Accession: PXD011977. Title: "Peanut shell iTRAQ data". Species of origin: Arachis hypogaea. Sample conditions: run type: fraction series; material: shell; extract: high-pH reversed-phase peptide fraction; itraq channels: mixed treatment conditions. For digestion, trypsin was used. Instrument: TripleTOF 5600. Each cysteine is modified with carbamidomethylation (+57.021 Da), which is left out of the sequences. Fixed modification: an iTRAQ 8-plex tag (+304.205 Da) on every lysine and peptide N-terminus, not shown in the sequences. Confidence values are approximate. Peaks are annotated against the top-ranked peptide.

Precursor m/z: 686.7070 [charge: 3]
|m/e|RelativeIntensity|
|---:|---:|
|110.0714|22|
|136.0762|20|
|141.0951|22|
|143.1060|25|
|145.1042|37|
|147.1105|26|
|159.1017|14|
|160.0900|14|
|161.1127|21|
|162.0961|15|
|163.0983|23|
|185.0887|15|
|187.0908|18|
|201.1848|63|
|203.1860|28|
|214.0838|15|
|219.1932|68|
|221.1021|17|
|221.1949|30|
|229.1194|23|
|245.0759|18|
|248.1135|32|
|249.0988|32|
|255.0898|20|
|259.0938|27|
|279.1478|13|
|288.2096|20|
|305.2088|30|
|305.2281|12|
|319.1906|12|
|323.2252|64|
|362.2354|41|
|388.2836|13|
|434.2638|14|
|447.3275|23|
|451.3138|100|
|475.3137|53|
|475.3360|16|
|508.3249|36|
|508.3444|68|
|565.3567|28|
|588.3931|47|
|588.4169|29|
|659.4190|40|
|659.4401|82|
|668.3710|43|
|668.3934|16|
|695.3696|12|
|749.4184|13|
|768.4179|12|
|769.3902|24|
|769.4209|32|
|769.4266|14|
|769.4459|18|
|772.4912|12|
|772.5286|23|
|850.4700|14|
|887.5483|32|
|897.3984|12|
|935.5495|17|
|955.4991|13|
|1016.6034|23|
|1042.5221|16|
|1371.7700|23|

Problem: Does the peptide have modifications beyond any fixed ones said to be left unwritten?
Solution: Yes, the peptide has deamidation on N9.

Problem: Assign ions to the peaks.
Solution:
| m/z | ion |
|---|---|
| 451.3138 | y1 |
| 508.3444 | y2 |
| 668.3710 | y3 |
| 769.4209 | y4 |
| 955.4991 | y6 |
| 1042.5221 | y7 |
| 362.2354 | b1 |
| 475.3137 | b2 |
| 588.3931 | b3 |
| 659.4401 | b4 |
| 772.5286 | b5 |
| 887.5483 | b6 |
| 1016.6034 | b7 |
| 447.3275 | a2 |

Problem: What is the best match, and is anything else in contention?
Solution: GILAIDESN(+0.98)ATCGK (0.95)